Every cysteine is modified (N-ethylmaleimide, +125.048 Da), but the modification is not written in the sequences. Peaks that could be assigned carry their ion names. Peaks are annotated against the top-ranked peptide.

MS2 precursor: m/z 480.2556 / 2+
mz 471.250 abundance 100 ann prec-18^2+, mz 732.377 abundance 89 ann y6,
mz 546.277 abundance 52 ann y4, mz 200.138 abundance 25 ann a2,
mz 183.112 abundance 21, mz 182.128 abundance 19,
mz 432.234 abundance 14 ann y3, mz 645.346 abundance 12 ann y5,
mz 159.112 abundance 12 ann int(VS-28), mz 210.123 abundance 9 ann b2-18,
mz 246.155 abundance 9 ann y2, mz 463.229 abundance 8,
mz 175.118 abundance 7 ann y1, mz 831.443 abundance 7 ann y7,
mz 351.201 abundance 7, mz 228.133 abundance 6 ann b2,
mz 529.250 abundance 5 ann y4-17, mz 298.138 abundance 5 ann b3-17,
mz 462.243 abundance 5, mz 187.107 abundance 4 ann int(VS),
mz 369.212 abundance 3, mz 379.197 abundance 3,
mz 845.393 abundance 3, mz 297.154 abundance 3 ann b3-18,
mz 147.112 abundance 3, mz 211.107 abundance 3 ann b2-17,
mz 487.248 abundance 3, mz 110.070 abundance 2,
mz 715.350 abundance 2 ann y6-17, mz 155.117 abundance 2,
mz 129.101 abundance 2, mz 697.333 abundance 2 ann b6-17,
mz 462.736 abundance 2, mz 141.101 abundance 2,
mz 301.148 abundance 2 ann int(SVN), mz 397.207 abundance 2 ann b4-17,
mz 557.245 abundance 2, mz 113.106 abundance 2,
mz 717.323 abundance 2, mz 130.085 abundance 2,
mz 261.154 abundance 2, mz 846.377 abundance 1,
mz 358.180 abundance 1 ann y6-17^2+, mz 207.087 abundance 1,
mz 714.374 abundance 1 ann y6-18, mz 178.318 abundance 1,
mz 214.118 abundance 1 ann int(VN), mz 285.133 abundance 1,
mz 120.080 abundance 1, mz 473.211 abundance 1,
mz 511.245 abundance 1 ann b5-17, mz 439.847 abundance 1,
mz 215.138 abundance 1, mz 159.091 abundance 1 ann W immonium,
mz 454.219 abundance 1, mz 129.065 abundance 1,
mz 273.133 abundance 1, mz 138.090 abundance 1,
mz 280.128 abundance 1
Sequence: QVSVNWAR (prob. 99%)
Mods: none
Chemical formula: C42H66N14O12
Calculated mass: 958.4985 Da
Explained intensity: 77%
Backbone bonds with an ion: 7 of 7
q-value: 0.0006
From protein: J domain-containing protein (FGENESH: predicted gene_10.206, A0A0K3CKN5)
Location: 353-360
Organism: Rhodotorula toruloides
Observed mass: 958.497 Da
Order not shown by the fragments: none

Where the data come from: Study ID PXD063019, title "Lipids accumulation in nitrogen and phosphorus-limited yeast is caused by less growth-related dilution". Organisms in this study: Yarrowia lipolytica and Rhodotorula toruloides. Recorded for this sample: strain: IFO0880; material: cells; method: label-free data-dependent acquisition, Orbitrap Fusion Lumos. The sample was digested using trypsin. Fragmentation: HCD.